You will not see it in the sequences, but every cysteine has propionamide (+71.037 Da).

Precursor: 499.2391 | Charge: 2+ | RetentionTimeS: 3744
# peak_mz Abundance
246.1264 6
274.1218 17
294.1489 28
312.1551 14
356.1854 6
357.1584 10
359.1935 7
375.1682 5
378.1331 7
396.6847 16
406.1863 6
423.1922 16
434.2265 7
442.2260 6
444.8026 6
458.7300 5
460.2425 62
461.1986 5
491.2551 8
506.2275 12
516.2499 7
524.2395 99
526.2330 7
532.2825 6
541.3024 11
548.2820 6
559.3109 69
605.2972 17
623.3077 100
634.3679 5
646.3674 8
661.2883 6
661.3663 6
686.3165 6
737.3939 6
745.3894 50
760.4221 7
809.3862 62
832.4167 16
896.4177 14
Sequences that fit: {"TSWVTEM[Oxidation]K": "firm"}
Molecular formula: C43H68N10O15S
Monoisotopic mass: 996.4586 Da
Mass error: +5.0 ppm
Explained intensity: 81%
Backbone bonds with an ion: 6 of 7
From protein: Spectrin alpha chain, non-erythrocytic 1 (SPTAN1, Q13813)
Residues: 374-381
Peptide ends: one end was not made by the enzyme
Order taken from the database: M7-K8
Assignments: 294.15 (y2) | 312.16 (y5 2+) | 357.16 (b3-H2O) | 359.19 (y3-CH4SO) | 375.17 (b3) | 378.13 (internal TEM[Oxidation]) | 396.68 (y6-NH3 2+) | 423.19 (y3) | 460.24 (y4-CH4SO) | 506.23 (y4-H2O) | 516.25 (internal WVTE) | 524.24 (y4) | 559.31 (y5-CH4SO) | 605.30 (y5-H2O) | 623.31 (y5) | 686.32 (b6-H2O) | 745.39 (y6-CH4SO) | 809.39 (y6) | 832.42 (y7-CH4SO) | 896.42 (y7)

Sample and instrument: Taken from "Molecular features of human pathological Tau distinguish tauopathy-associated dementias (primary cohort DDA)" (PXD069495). The origin of the sample is Homo sapiens. Cleaved with trypsin. Which instrument? timsTOF Pro.